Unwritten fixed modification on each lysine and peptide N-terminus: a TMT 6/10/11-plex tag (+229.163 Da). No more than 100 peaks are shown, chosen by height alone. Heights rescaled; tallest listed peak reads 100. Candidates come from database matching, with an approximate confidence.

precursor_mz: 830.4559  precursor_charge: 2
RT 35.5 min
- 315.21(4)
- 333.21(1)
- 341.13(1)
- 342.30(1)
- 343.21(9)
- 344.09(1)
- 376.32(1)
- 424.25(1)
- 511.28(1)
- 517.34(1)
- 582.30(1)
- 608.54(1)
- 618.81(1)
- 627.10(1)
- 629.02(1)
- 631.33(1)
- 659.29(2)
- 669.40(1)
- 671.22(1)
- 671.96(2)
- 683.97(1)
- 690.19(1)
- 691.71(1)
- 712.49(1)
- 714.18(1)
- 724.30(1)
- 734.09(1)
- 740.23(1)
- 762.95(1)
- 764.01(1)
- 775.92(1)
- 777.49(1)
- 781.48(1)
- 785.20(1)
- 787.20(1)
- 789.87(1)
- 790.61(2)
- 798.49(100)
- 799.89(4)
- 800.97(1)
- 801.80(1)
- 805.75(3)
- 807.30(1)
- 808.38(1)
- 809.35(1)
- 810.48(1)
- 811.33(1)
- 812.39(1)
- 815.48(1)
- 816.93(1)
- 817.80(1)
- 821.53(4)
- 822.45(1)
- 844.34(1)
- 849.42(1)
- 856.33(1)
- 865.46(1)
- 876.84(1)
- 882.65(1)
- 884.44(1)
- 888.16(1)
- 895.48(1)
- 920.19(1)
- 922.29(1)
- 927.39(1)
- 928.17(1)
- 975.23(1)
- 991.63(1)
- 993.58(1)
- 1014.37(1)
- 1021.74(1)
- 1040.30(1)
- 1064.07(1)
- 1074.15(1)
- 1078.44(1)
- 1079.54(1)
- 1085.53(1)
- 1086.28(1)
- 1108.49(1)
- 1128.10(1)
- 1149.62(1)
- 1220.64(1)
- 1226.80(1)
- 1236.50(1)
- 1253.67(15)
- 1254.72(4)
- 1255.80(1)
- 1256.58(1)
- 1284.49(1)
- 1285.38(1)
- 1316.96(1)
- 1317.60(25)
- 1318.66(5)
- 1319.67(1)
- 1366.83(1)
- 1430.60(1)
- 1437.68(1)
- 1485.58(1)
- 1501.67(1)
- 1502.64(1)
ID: IPAASAAAM(+15.99)NLASAR 0.90
Modified residues: oxidation on M9
Molecular formula: C67[13C]4H123N20[15N]O22S
Calculated monoisotopic mass: 1658.8977 Da
Mass error: -0.3 ppm
Bonds covered: 1 of 14
Residues whose order the peaks leave open: P2-R15
Peak identities: 343.21 = b1 | 821.53 = p-H2O(2+) | 1317.60 = y14 | 1318.66 = y14 iso1

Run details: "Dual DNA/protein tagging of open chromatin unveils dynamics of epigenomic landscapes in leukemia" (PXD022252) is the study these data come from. Sample origin: Homo sapiens. Recorded for this sample: material: nuclear lysate; extract: streptavidin enrichment of biotin-tagged chromatin proteins. The proteins had been digested by trypsin. Instrument: LTQ Orbitrap, CID. The fragment scans are low resolution (about ±0.5 m/z).